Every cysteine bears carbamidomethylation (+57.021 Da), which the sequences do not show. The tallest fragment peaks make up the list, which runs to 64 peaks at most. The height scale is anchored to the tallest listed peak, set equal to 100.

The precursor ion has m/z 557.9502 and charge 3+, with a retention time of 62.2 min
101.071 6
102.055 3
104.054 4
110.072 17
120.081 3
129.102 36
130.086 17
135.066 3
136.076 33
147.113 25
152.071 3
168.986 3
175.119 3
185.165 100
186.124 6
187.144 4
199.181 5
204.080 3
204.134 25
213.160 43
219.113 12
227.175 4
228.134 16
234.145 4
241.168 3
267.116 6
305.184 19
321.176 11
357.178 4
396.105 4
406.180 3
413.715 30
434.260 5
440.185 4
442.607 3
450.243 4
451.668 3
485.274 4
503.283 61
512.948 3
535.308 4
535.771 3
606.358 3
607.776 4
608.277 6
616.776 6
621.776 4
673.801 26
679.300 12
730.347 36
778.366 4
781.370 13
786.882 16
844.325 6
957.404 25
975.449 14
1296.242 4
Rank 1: VLLNEQGHYDPTTGK
Conf.: 0.99
PTMs: none | Elemental formula: C73H114N20O25 | Share of listed intensity explained: 75% | Source protein: Complement C1q tumor necrosis factor-related protein 5 (C1qtnf5, Q8K479) | Location: 128-142 | Taxon: Mus musculus | Measured neutral mass: 1670.829 Da
Annotated peaks: 147.113 [y1] | 204.134 [y2] | 305.184 [y3] | 503.283 [y5] | 781.370 [y7] | 975.449 [y9] | 616.776 [y11(2+)] | 673.801 [y12(2+)] | 730.347 [y13(2+)] | 786.882 [y14(2+)] | 213.160 [b2] | 129.102 [y1-H2O] | 130.086 [y1-NH3] | 186.124 [y2-H2O] | 485.274 [y5-H2O] | 607.776 [y11-H2O(2+)] | 608.277 [y11-NH3(2+)] | 778.366 [y14-NH3(2+)] | 185.165 [a2] | 199.181 [internal LL-CO] | 227.175 [internal LL] | 228.134 [internal LN] | 357.178 [internal LNE] | 101.071 [immonium Q] | 102.055 [immonium E] | 110.072 [immonium H] | 136.076 [immonium Y]

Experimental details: This one is from Mus musculus. Recorded for this sample: material: cerebrospinal fluid; time: adult. Enzymatic digestion was performed using trypsin. MS/MS on Q Exactive, fragmentation by HCD.